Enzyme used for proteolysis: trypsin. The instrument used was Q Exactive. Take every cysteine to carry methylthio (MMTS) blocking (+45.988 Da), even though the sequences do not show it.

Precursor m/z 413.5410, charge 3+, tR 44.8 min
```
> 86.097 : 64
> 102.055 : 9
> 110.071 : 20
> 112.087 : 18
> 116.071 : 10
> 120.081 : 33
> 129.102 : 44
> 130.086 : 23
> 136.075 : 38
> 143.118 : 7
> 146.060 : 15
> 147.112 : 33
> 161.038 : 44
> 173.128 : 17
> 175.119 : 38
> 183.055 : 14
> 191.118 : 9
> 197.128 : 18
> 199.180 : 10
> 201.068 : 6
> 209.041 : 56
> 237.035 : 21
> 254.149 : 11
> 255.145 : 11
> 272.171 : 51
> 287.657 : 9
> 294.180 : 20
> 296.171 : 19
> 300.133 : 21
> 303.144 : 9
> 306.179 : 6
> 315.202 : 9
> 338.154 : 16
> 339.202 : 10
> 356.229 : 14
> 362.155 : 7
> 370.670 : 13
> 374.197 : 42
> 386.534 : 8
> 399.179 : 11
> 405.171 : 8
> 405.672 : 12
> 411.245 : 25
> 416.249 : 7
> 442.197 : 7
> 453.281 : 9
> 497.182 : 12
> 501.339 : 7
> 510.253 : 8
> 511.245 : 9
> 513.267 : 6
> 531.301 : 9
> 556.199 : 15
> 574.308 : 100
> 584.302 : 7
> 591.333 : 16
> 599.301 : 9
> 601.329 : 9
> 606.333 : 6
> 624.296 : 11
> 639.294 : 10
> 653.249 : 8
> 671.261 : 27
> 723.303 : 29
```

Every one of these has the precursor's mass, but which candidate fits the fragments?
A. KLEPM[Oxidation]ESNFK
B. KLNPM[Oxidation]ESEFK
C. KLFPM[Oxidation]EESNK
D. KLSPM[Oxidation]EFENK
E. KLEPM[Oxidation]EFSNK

KLNPM[Oxidation]ESEFK, labeled B. Matching b and y ions: 3 for A, 7 for B, 1 for C, 1 for D and 2 for E.

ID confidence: 99%
Assignments: 147.11 is y1, 294.18 is y2, 510.25 is y4, 639.29 is y5, 442.20 is y7²⁺, 356.23 is b3, 453.28 is b4, 129.10 is y1-H2O, 130.09 is y1-NH3, 339.20 is b3-NH3, 86.10 is imm(L/I), 102.06 is imm(E), 120.08 is imm(F)